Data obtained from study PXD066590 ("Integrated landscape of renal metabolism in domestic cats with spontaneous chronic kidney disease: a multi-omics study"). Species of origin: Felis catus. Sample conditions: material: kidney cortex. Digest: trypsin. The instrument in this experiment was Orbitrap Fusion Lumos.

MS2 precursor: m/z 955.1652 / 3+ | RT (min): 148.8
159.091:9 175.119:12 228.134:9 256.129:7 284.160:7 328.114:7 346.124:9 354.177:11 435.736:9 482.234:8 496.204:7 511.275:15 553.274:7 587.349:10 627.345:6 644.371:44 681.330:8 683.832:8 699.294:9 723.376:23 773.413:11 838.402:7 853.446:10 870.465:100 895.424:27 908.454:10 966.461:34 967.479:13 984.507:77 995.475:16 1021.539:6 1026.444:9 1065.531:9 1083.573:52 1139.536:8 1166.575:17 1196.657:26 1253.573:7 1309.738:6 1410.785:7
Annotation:
* 175.12 = y(1)
* 228.13 = int(LN)
* 256.13 = int(GPT)
* 328.11 = b(3)-18
* 346.12 = b(3)
* 354.18 = int(PAGQ)
* 435.74 = y(8)^2
* 482.23 = int(PAGQQ)
* 496.20 = b(5)-18
* 553.27 = int(PAGQQA)
* 587.35 = y(5)
* 627.35 = y(6)-17
* 644.37 = y(6)
* 699.29 = b(7)
* 773.41 = y(7)
* 853.45 = y(8)-17
* 870.47 = y(8)
* 967.48 = y(9)-17
* 984.51 = y(9)
* 1026.44 = b(10)
* 1083.57 = y(10)
* 1139.54 = b(11)
* 1196.66 = y(11)
* 1253.57 = b(12)
* 1309.74 = y(12)
* 1410.79 = y(13)
Peptide call: EDTPAGQQAQLNLSTLLVNPEGPTLTR
Estimated probability: 99%
Mods: none | Chemical formula: C122H203N35O44 | Calculated mass: 2862.4723 Da | Mass error: +0.5 ppm | Bond coverage: 15 of 26 | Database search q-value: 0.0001 | Protein: Fatty acid synthase (FASN, A0ABI7YDG3) | Residues: 2363-2389 | Taxon: Felis catus